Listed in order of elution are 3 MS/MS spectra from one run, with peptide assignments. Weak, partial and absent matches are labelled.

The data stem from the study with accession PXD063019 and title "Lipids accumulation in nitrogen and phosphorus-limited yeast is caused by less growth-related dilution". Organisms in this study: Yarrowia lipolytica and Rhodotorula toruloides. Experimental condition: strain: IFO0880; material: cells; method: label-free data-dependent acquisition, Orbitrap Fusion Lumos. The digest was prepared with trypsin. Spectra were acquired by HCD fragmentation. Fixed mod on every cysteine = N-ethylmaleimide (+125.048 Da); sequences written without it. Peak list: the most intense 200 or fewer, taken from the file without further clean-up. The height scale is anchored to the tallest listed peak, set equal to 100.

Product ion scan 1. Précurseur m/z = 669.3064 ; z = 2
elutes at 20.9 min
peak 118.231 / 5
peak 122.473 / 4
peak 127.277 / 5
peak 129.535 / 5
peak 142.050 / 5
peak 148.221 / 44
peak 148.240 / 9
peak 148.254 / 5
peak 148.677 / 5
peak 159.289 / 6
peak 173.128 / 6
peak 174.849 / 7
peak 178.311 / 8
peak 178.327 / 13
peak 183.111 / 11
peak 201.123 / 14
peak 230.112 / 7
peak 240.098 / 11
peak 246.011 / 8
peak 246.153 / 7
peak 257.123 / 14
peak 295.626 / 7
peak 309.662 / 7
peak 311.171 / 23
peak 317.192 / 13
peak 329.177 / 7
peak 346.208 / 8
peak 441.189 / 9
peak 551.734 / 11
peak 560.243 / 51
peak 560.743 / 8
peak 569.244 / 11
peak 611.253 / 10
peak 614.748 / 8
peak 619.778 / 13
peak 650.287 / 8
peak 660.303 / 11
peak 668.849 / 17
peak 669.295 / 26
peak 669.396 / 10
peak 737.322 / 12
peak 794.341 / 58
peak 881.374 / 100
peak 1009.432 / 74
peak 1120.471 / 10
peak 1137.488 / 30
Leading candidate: VTQQSGSW(diox)DAAR - 0.90
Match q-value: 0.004
Peak identities: 881.374 is y8 | 1009.432 is y9 | 794.341 is y7 | 560.243 is y10-H2O 2+ | 1137.488 is y10 | 311.171 is b3-H2O | 201.123 is b2 | 257.123 is QQ internal | 317.192 is y3 | 619.778 is y11 2+ | 737.322 is y6 | 569.244 is y10 2+ | 183.111 is b2-H2O | 660.303 is parent-H2O 2+ | 1120.471 is y10-NH3 | 611.253 is y11-NH3 2+ | 441.189 is y8 2+ | 650.287 is y5 | 560.743 is y10-H2O 2+ 13C | 230.112 is TQ internal | 329.177 is b3 | 246.153 is y2 | 173.128 is a2

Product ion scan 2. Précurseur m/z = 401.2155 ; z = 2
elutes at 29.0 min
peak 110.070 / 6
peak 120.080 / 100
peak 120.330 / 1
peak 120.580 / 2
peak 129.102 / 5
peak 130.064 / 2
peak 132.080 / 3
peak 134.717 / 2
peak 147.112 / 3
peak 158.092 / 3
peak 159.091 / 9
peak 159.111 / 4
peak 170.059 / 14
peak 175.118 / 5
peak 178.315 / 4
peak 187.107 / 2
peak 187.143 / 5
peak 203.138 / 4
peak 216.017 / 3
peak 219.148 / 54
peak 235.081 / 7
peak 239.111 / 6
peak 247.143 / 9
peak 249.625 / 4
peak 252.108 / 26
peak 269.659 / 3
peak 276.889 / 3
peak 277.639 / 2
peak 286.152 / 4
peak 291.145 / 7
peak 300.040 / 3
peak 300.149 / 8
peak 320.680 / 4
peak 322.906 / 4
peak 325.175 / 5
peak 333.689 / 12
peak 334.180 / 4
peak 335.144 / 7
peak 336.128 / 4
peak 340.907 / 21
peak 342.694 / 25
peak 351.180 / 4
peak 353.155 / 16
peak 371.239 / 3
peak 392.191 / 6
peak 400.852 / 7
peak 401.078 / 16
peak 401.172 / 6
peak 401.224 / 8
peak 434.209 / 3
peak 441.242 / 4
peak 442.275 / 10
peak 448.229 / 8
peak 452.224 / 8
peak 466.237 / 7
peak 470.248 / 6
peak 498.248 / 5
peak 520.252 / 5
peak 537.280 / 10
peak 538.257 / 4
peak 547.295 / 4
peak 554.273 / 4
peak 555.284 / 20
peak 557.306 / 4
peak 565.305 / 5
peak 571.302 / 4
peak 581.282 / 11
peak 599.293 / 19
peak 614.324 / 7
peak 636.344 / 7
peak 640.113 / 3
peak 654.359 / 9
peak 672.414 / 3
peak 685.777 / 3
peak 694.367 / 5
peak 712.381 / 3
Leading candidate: FVNHTLA - 0.99
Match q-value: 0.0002; Peptide ends: one end was not made by the enzyme
Peak identities: 120.080 is imm. F | 219.148 is a2 | 252.108 is NH internal | 555.284 is y5 | 599.293 is b5 | 353.155 is NHT internal | 581.282 is b5-H2O | 537.280 is y5-H2O | 654.359 is y6 | 247.143 is b2 | 300.149 is b5 2+ | 452.224 is VNHT internal | 636.344 is y6-H2O | 466.237 is NHTL internal | 335.144 is NHT-H2O internal | 291.145 is b5-H2O 2+ | 110.070 is imm. H | 470.248 is a4 | 239.111 is HT internal | 498.248 is b4 | 694.367 is b6-H2O | 441.242 is y4 | 249.625 is b4 2+ | 538.257 is y5-NH3 | 203.138 is y2 | 712.381 is b6

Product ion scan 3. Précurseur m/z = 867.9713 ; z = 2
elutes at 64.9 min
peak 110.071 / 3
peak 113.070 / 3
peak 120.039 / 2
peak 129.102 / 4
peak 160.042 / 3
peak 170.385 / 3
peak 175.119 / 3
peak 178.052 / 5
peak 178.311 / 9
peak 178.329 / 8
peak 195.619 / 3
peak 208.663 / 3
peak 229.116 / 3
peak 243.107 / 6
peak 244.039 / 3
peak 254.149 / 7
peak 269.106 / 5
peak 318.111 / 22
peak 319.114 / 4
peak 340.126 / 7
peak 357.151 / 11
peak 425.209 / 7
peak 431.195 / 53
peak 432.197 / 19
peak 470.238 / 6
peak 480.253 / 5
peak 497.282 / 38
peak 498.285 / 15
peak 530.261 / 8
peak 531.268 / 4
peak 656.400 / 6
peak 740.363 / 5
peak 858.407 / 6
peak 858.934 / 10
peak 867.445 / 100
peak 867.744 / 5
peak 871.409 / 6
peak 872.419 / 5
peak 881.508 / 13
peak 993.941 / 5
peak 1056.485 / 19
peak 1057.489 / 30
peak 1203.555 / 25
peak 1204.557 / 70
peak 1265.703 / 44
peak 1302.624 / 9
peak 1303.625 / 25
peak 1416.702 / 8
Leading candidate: QNNIPSSIPQPIALDK - 0.70; else anything else - 0.30
Peak identities: 1265.703 is y12 | 881.508 is y8 | 357.151 is b3 | 340.126 is b3-NH3 | 656.400 is y6 | 470.238 is b4 | 243.107 is b2 | 129.102 is y1-H2O